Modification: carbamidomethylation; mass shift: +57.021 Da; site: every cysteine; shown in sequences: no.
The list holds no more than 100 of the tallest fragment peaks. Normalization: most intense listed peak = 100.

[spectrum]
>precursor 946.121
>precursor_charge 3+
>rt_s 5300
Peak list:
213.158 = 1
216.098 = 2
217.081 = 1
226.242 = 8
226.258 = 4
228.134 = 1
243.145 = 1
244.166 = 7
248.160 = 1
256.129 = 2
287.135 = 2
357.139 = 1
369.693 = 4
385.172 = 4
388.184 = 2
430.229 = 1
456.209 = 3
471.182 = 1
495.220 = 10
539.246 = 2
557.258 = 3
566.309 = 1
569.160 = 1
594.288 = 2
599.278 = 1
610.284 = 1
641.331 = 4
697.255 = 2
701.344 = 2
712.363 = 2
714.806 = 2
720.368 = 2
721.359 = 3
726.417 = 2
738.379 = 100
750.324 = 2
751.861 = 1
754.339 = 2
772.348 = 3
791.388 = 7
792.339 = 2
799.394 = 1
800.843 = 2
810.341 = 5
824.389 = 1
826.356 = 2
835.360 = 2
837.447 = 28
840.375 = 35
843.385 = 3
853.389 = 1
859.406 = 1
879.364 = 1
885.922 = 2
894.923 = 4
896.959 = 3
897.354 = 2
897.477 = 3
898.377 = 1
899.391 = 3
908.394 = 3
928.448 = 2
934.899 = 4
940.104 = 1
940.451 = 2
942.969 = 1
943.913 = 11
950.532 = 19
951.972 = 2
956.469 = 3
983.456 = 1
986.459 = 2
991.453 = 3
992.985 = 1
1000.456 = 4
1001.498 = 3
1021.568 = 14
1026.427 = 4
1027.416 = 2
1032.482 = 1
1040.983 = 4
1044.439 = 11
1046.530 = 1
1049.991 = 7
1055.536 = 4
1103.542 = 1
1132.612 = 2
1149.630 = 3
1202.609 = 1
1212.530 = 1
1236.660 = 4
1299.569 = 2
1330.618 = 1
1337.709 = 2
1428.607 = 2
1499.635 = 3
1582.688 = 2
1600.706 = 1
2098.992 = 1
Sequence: SES[+79.9663]ANKLSFPSAEATSQAIVPPNGEPK
P(correct): 80%
Other possibilities: S[+79.9663]ESANKLSFPSAEATSQAIVPPNGEPK (prob. 15%)
Assigned peaks, taking the likeliest candidate:
- y2, 244.166
- y4, 430.229
- y6, 641.331
- y7, 738.379
- y7 2+, 369.693
- y8, 837.447
- y9, 950.532
- y10, 1021.568
- y11, 1149.630
- y12, 1236.660
- y13, 1337.709
- y18 2+, 896.959
- b2, 217.081
- b5, 569.160
- b6, 697.255
- b7, 810.341
- b9, 1044.439
- b12, 1299.569
- b13, 1428.607
- b13 2+, 714.806
- b14, 1499.635
- b14 2+, 750.324
- b15 2+, 800.843
- b17 2+, 908.394
- b18 2+, 943.913
- b19 2+, 1000.456
- b20 2+, 1049.991
- y7-H2O, 720.368
- y7-NH3, 721.359
- y11-H2O 2+, 566.309
- b4-H3PO4, 357.139
- b5-H3PO4, 471.182
- b6-H3PO4, 599.278
- b7-H3PO4, 712.363
- b8-H3PO4, 799.394
- b8-H2O, 879.364
- b9-H2O, 1026.427
- b9-NH3, 1027.416
- b13-H3PO4, 1330.618
- b15-H2O, 1582.688
- b15-H3PO4 2+, 751.861
- b16-H2O 2+, 835.360
- b17-H3PO4 2+, 859.406
- b17-H2O 2+, 899.391
- b18-H3PO4 2+, 894.923
- b18-H2O 2+, 934.899
- b19-H2O 2+, 991.453
- b20-H2O 2+, 1040.983
- precursor-NH3 3+, 940.451
- internal IV, 213.158
- internal SQ, 216.098
- internal NK, 243.145
- internal PSA, 256.129
- internal SQA, 287.135
- internal PSAE, 385.172
- internal ATSQ, 388.184
- internal PSAEA, 456.209
- internal PPNGE, 495.220
- internal PSAEAT, 557.258

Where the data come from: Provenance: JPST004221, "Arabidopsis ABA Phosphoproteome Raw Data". The sample was obtained from Arabidopsis thaliana. The sample was digested using trypsin. Instrument: Q Exactive (fragmentation by HCD).